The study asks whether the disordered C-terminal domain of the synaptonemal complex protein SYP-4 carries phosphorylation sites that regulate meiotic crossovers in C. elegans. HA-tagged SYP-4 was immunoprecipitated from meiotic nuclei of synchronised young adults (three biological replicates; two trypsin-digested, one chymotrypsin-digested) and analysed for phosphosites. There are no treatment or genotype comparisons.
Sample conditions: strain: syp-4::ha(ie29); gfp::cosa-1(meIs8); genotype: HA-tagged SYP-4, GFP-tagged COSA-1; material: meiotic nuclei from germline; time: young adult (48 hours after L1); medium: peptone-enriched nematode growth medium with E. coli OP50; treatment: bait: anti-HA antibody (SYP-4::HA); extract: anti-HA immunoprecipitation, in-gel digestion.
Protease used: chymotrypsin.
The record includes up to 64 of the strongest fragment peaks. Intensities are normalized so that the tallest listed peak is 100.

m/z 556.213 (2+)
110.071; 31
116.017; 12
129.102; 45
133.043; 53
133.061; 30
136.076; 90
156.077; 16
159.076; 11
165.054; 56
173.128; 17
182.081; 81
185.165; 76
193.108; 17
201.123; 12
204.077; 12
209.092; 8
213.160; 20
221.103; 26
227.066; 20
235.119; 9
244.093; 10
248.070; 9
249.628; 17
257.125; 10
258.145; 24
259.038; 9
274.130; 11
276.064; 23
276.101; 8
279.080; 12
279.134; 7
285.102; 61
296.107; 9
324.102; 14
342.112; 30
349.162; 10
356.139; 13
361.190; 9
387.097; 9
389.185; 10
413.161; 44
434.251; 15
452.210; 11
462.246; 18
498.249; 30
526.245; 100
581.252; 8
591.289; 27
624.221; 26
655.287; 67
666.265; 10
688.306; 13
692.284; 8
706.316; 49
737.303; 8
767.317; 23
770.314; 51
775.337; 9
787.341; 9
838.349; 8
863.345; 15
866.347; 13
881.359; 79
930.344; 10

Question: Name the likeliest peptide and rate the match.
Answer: HM[Oxidation]AGIEDC[Carbamidomethyl]Y
Assignment confidence: confident
Runners-up: n/a

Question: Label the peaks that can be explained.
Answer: immonium H at 110.071, immonium C(cam) at 133.043, immonium Y at 136.076, y1 at 182.081, b2-CH4SO at 221.103, int. M[Oxidation]AG at 276.101, b2 at 285.102, y2-H2O at 324.102, y2 at 342.112, b4-CH4SO at 349.162, b3 at 356.139, int. M[Oxidation]AGI at 389.185, b4 at 413.161, b5-CH4SO at 462.246, a5 at 498.249, b5 at 526.245, b6-CH4SO at 591.289, b6 at 655.287, b7-CH4SO at 706.316, b7 at 770.314, b8-CH4SO at 866.347, b8 at 930.344

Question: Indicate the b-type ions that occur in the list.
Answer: b2, b3, b4, b5, b6, b7 and b8.

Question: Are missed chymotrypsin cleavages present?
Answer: No site was missed.